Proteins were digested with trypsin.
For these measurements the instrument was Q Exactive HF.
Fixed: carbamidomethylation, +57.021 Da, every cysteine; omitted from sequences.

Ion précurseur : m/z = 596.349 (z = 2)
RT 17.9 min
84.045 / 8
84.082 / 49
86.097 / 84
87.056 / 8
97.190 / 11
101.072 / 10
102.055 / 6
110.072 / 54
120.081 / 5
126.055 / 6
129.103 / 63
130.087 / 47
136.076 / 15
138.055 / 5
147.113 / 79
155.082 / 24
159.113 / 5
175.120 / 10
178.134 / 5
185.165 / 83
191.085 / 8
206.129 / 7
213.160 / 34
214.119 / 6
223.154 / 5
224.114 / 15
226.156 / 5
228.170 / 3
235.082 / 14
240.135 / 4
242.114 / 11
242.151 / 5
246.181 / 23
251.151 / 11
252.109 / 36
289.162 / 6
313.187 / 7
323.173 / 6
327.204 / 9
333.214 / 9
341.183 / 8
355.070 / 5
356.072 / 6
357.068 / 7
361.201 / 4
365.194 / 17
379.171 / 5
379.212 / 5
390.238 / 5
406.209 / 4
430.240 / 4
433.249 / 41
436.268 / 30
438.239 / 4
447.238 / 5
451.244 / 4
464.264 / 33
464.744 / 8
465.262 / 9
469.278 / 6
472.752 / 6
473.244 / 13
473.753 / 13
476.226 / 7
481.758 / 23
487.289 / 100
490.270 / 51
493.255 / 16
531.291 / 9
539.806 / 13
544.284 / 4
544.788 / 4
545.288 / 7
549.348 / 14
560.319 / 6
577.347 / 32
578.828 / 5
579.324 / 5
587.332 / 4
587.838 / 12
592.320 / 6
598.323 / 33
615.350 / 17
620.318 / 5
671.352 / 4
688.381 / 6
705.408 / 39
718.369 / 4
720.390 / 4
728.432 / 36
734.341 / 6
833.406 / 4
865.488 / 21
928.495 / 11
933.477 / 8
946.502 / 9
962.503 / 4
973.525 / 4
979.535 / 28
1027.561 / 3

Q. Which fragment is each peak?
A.
imm Q-NH3: 84.045
imm K-NH3: 84.082
imm L/I: 86.097
imm N: 87.056
imm Q: 101.072
imm H: 110.072
y1-H2O+: 129.103
y1-NH3+: 130.087
y1+: 147.113
int PG: 155.082
a2+: 185.165
b2+: 213.160
int VN: 214.119
int HI-CO: 223.154
int NH-CO: 224.114
y2-H2O+: 228.170
int PGS: 242.114
int IQ: 242.151
y2+: 246.181
int HI: 251.151
int NH: 252.109
b3+: 327.204
y3+: 333.214
int PGSV: 341.183
int NHI: 365.194
int HIQ: 379.212
y4+: 390.238
b8++: 430.240
y8++: 433.249
a4+: 436.268
b4-NH3+: 447.238
b4+: 464.264
y5-H2O+: 469.278
y9-NH3++: 481.758
y5+: 487.289
y9++: 490.270
int NHIQ: 493.255
y10-NH3++: 531.291
y10++: 539.806
a5+: 549.348
b5-NH3+: 560.319
b5+: 577.347
prec-NH3++: 587.838
y6-NH3+: 598.323
y6+: 615.350
b6-NH3+: 688.381
b6+: 705.408
y7+: 728.432
y8+: 865.488
b9-H2O+: 928.495
b9+: 946.502
y9-NH3+: 962.503
y9+: 979.535
b10-H2O+: 1027.561

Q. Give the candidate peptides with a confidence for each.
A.
#1 LVNHIQPGSVK [0.99]

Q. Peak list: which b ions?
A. b2, b3, b4, b5, b6, b8 and b9.